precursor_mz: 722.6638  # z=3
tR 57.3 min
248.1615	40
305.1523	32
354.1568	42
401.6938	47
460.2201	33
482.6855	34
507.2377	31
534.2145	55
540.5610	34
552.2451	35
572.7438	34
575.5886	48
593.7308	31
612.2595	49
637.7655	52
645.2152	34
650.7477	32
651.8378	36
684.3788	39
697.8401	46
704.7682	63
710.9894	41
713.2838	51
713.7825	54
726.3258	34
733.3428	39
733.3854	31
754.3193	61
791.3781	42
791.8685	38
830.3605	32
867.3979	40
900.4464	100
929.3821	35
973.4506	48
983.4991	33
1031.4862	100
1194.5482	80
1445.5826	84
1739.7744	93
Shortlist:
  EPISC[Carbamidomethyl]NATVYMTDHLADTK: fairly high
Precursor mass error: -3.4 ppm
Explained intensity: 31%
Cleavages seen: 7 of 18
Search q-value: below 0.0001
Protein: Kininogen 1 (kng1, A0A8C9YWN3)
Peak annotations:
248.1615	40 "y2"
305.1523	32 "?"
354.1568	42 "?"
401.6938	47 "?"
460.2201	33 "?"
482.6855	34 "?"
507.2377	31 "y9-H2O^2"
534.2145	55 "?"
540.5610	34 "?"
552.2451	35 "?"
572.7438	34 "?"
575.5886	48 "?"
593.7308	31 "?"
612.2595	49 "?"
637.7655	52 "?"
645.2152	34 "?"
650.7477	32 "?"
651.8378	36 "?"
684.3788	39 "y6"
697.8401	46 "y12^2"
704.7682	63 "?"
710.9894	41 "?"
713.2838	51 "?"
713.7825	54 "?"
726.3258	34 "?"
733.3428	39 "?"
733.3854	31 "?"
754.3193	61 "b7-H2O"
791.3781	42 "?"
791.8685	38 "?"
830.3605	32 "?"
867.3979	40 "?"
900.4464	100 "y8"
929.3821	35 "?"
973.4506	48 "?"
983.4991	33 "?"
1031.4862	100 "y9"
1194.5482	80 "y10"
1445.5826	84 "?"
1739.7744	93 "y15"

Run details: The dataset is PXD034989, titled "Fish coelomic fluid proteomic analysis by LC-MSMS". The protease here was trypsin. What were the spectra measured on? timsTOF Pro.